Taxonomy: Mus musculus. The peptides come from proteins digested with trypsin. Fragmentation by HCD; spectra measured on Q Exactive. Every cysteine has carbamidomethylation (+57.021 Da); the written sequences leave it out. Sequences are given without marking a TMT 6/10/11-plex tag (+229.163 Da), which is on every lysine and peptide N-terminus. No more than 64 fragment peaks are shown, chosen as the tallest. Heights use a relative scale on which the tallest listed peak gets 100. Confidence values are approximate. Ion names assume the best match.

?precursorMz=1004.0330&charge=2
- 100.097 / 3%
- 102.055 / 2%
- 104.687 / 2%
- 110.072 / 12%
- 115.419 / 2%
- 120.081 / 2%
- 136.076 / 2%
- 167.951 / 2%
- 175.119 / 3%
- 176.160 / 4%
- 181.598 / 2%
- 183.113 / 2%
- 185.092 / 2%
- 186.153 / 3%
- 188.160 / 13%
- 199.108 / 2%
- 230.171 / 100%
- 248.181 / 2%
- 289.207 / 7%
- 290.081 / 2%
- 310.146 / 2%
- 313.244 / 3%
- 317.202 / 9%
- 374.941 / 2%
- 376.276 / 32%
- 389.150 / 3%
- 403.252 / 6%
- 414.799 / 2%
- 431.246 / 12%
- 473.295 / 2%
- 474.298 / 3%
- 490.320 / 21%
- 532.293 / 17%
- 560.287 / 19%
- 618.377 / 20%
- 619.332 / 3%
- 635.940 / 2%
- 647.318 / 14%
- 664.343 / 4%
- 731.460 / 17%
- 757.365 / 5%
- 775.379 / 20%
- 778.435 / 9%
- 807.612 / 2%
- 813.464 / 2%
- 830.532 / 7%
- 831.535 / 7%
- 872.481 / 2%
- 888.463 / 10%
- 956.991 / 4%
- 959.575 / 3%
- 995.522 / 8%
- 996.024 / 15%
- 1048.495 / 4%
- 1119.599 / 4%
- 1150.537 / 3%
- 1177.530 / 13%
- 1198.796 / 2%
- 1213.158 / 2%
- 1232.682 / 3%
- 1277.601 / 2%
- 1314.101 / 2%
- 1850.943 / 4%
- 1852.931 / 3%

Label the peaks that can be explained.
102.055 imm(E)
230.171 intact tag
289.207 a1
290.081 internal CE
317.202 b1
376.276 y1
389.150 internal CEV
403.252 a2
431.246 b2
473.295 y2-NH3
490.320 y2
532.293 a3
560.287 b3
618.377 y3
647.318 b4
731.460 y4
757.365 b5-H2O
775.379 b5
830.532 y5
831.535 y5 isotope
888.463 b6
959.575 y6
995.522 precursor-NH3 2+
996.024 precursor-NH3 2+ isotope
1048.495 b7
1119.599 y7
1177.530 b8
1232.682 y8

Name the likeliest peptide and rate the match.
SNESQLCEVLQNK, probability 0.99

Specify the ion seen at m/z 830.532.
The peak at m/z 830.532 belongs to y5, i.e. the last 5 residues (VLQNK), charge 1+.